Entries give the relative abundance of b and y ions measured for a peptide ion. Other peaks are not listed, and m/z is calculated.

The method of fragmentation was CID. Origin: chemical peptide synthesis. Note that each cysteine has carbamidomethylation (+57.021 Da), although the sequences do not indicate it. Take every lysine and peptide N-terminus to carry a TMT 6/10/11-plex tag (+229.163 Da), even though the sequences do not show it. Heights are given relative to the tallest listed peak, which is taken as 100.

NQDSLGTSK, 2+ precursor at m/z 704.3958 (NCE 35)
344.213 (11) "b1";
376.276 (16) "y1";
411.250 (2) "y6 2+";
463.308 (13) "y2";
472.272 (13) "b2";
532.793 (5) "y8 2+";
564.355 (11) "y3";
587.299 (100) "b3";
621.377 (32) "y4";
674.331 (49) "b4";
734.461 (13) "y5";
787.415 (14) "b5";
821.493 (97) "y6";
844.436 (11) "b6";
936.520 (16) "y7";
945.484 (6) "b7";
1032.516 (6) "b8";
1064.578 (8) "y8"

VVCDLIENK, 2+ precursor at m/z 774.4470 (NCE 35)
329.239 (33) "b1";
376.276 (13) "y1";
428.307 (23) "b2";
490.319 (40) "y2";
560.797 (4) "y7 2+";
588.338 (9) "b3";
619.361 (37) "y3";
703.365 (100) "b4";
732.445 (24) "y4";
816.449 (28) "b5";
845.529 (78) "y5";
929.533 (28) "b6";
960.556 (16) "y6";
1058.575 (32) "b7";
1120.587 (37) "y7";
1172.618 (9) "b8";
1219.655 (49) "y8"

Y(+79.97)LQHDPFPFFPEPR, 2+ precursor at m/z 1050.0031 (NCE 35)
445.232 (1) "y7 2+";
473.200 (5) "b1";
498.267 (6) "y4";
586.284 (3) "b2";
645.336 (8) "y5";
714.343 (6) "b3";
792.404 (1) "y6";
851.401 (8) "b4";
889.457 (17) "y7";
914.421 (2) "b12 2+";
966.428 (100) "b5";
1133.578 (88) "y9";
1210.550 (10) "b7";
1248.605 (5) "y10";
1385.664 (2) "y11";
1454.671 (4) "b9";
1513.722 (1) "y12";
1601.739 (4) "b10";
1626.806 (1) "y13";
1827.834 (5) "b12"

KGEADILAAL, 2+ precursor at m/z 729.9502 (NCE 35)
387.260 (3) "y4";
480.282 (48) "b5 2+";
536.824 (28) "b6 2+";
587.428 (1) "b1";
593.366 (61) "b7 2+";
615.371 (5) "y6";
628.884 (100) "b8 2+";
664.403 (78) "b9 2+";
773.492 (1) "b3";
959.556 (3) "b5";
1072.640 (4) "b6";
1185.724 (2) "b7"

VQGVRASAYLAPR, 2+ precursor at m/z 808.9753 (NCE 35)
272.172 (7) "y2";
329.239 (17) "b1";
343.209 (7) "y3";
420.766 (1) "b6 2+";
456.293 (5) "y4";
457.297 (17) "b2";
464.282 (2) "b7 2+";
499.801 (5) "b8 2+";
502.785 (3) "y9 2+";
514.319 (10) "b3";
552.320 (5) "y10 2+";
580.830 (30) "y11 2+";
613.387 (14) "b4";
619.356 (9) "y5";
637.875 (60) "b10 2+";
644.860 (9) "y12 2+";
673.393 (100) "b11 2+";
690.393 (11) "y6";
721.919 (29) "b12 2+";
769.488 (23) "b5";
777.425 (82) "y7";
840.525 (4) "b6";
848.462 (33) "y8";
927.557 (7) "b7";
998.594 (5) "b8";
1004.564 (3) "y9";
1103.632 (3) "y10";
1160.653 (2) "y11";
1161.658 (15) "b9";
1274.742 (27) "b10";
1288.712 (4) "y12";
1345.779 (74) "b11";
1442.832 (23) "b12"

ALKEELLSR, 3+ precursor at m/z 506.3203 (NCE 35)
175.119 (14) "y1";
244.663 (9) "y4 2+";
262.151 (3) "y2";
301.207 (7) "b1";
375.235 (4) "y3";
386.278 (13) "b3 2+";
414.291 (5) "b2";
450.800 (45) "b4 2+";
488.319 (30) "y4";
515.321 (78) "b5 2+";
552.335 (10) "y7 2+";
571.863 (87) "b6 2+";
608.877 (21) "y8 2+";
617.362 (16) "y5";
628.405 (97) "b7 2+";
671.921 (100) "b8 2+";
746.404 (5) "y6"

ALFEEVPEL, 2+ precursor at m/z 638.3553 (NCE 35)
358.197 (77) "y3";
457.266 (2) "y4";
561.360 (1) "b3";
819.445 (3) "b5";
918.513 (100) "b6";
1144.609 (1) "b8"

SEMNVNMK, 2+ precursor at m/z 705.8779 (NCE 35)
317.202 (24) "b1";
376.276 (65) "y1";
446.245 (88) "b2";
507.316 (58) "y2";
547.780 (1) "y7 2+";
577.285 (57) "b3";
621.359 (90) "y3";
691.328 (91) "b4";
720.428 (42) "y4";
790.397 (72) "b5";
834.471 (92) "y5";
904.440 (63) "b6";
965.511 (100) "y6";
1035.480 (52) "b7";
1094.554 (41) "y7"

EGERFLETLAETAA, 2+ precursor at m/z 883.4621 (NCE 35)
359.213 (3) "b1";
416.234 (2) "b2";
545.277 (14) "b3";
575.304 (1) "y6";
596.314 (5) "b8 2+";
611.327 (2) "y11 2+";
652.856 (23) "b9 2+";
675.849 (4) "y12 2+";
676.351 (2) "y7";
688.375 (38) "b10 2+";
701.378 (4) "b4";
704.359 (1) "y13 2+";
752.896 (100) "b11 2+";
803.420 (68) "b12 2+";
805.394 (6) "y8";
838.938 (35) "b13 2+";
848.446 (6) "b5";
918.478 (2) "y9";
961.530 (6) "b6";
1090.573 (9) "b7";
1191.621 (4) "b8";
1221.647 (6) "y11";
1304.705 (6) "b9";
1375.742 (7) "b10";
1407.711 (4) "y13";
1504.785 (8) "b11"

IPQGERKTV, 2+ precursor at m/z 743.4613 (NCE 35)
343.254 (35) "b1";
455.769 (1) "b6 2+";
568.366 (3) "b3";
572.338 (48) "y8 2+";
576.392 (6) "y3";
625.387 (2) "b4";
634.398 (5) "b7 2+";
684.922 (15) "b8 2+";
732.493 (11) "y4";
754.430 (8) "b5";
910.531 (3) "b6";
918.557 (3) "y6";
1143.668 (100) "y8"

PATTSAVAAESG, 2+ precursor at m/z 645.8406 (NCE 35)
292.114 (12) "y3";
327.223 (4) "b1";
363.151 (17) "y4";
434.188 (33) "y5";
499.308 (21) "b3";
533.257 (17) "y6";
600.355 (50) "b4";
604.294 (12) "y7";
687.387 (12) "b5";
691.326 (8) "y8";
758.425 (29) "b6";
857.493 (100) "b7";
928.530 (58) "b8";
999.567 (54) "b9";
1128.610 (8) "b10"

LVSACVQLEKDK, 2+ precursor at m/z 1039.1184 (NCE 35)
343.254 (26) "b1";
376.276 (67) "y1";
442.323 (34) "b2";
491.303 (11) "y2";
529.355 (27) "b3";
600.392 (23) "b4";
609.877 (4) "y6 2+";
659.411 (5) "y7 2+";
739.426 (8) "y8 2+";
760.422 (46) "b5";
774.945 (9) "y9 2+";
793.971 (9) "b10 2+";
818.461 (23) "y10 2+";
848.561 (70) "y3";
851.484 (84) "b11 2+";
859.491 (35) "b6";
867.995 (34) "y11 2+";
977.603 (45) "y4";
987.549 (48) "b7";
1090.687 (36) "y5";
1100.634 (26) "b8";
1218.746 (31) "y6";
1229.676 (47) "b9";
1317.814 (30) "y7";
1477.845 (38) "y8";
1548.882 (27) "y9";
1586.934 (14) "b10";
1635.914 (50) "y10";
1701.961 (100) "b11";
1734.982 (23) "y11"